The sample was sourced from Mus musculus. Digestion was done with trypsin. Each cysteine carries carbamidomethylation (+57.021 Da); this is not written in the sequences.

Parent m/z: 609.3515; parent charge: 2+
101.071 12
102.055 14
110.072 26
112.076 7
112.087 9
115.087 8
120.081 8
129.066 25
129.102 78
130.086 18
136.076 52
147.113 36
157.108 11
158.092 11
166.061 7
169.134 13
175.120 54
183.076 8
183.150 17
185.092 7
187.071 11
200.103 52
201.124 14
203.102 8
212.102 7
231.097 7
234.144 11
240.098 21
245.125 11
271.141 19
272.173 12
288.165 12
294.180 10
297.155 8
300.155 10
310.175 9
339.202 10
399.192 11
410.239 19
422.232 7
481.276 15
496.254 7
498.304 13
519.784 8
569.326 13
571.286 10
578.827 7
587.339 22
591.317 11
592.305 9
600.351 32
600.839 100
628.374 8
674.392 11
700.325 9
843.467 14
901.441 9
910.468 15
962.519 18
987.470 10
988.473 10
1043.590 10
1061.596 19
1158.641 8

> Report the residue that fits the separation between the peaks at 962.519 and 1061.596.
Spacing 99.077 -> valine (V), residue mass 99.068.

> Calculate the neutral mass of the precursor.
1216.688 Da, obtained as 2 × (m/z − 1.00728).

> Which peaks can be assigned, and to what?
600.84 = p-NH3²⁺ | 175.12 = y1 | 600.35 = p-H2O²⁺ | 1061.60 = y10 | 962.52 = y9 | 843.47 = b8 | 245.13 = y2-NH3 | 158.09 = y1-NH3 | 157.11 = y1-H2O | 1043.59 = b10 | 112.09 = immonium R-NH3 | 628.37 = b6 | 422.23 = b8²⁺

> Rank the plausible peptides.
RVSTLANTLSR
Est. probability: 99%
Next best: n/a

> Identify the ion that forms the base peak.
mz=600.839; ion=p-NH3²⁺; description=the whole peptide after loss of ammonia

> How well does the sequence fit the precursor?
Taking 609.3517 as the calculated m/z, the error equals -0.3 ppm.

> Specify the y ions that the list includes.
y1, y9 and y10.

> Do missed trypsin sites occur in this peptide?
Missed cleavage count: 1; located after R1.